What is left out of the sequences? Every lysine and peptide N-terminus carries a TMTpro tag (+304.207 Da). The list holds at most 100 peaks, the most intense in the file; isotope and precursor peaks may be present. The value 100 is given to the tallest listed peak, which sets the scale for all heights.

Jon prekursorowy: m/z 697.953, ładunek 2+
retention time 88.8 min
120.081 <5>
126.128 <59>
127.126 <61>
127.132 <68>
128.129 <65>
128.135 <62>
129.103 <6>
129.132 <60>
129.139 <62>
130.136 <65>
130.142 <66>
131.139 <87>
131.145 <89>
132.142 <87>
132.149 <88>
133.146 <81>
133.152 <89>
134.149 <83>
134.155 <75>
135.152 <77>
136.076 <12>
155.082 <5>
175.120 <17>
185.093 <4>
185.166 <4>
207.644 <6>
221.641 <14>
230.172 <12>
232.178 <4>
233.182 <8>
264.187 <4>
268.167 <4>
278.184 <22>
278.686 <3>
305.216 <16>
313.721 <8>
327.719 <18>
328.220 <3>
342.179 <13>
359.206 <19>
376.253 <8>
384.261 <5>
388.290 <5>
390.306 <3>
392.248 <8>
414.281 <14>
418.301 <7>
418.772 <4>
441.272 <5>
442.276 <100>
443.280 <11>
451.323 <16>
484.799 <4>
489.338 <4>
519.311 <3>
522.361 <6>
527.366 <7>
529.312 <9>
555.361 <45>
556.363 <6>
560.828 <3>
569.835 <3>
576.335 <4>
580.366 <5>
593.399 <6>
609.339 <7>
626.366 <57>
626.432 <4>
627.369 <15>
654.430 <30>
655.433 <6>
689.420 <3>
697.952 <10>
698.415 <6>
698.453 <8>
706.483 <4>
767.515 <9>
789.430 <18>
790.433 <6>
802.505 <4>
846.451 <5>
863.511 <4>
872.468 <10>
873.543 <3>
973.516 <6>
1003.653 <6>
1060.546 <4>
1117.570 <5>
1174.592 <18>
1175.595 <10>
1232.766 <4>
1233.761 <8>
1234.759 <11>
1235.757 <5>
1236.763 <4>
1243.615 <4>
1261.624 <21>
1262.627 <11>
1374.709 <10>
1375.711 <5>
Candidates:
#1 SPSILAAK (prob. 90%)
PTMs: only the fixed ones; Formula: C51[13C]14H113N11[15N]4O17; Calculated monoisotopic mass: 1393.8790 Da; Observed mass: 1393.891 Da; Residues whose order the peaks leave open: P2-S3
Ions assigned: 451.323 y(1); 522.361 y(2); 593.399 y(3); 706.483 y(4); 1003.653 y(7); 392.248 b(1); 576.335 b(3); 689.420 b(4); 802.505 b(5); 873.543 b(6); 697.952 parent++; 305.216 tag ion; 126.128 reporter ion; 127.126 reporter ion; 127.132 reporter ion; 128.129 reporter ion; 128.135 reporter ion; 129.132 reporter ion; 129.139 reporter ion; 130.136 reporter ion; 130.142 reporter ion; 131.139 reporter ion; 131.145 reporter ion; 132.142 reporter ion; 132.149 reporter ion; 133.146 reporter ion; 133.152 reporter ion; 134.149 reporter ion; 134.155 reporter ion; 135.152 reporter ion; 698.453 parent++ isotope
Looks chimeric with: HIVLSGGSTM[Oxidation]YPGLPSR, 3+, precursor 698.05. Ions: 175.120 y(1); 359.206 y(3); 529.312 y(5); 555.361 b(2); 626.366 y(6); 654.430 b(3); 767.515 b(4); 789.430 y(7)

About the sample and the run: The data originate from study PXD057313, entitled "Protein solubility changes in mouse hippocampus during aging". The sample under study is from Mus musculus. The sample: run type: fraction series; material: hippocampus; fraction: 12. The enzyme used for digestion was trypsin. Measured on Orbitrap Exploris 480 (HCD).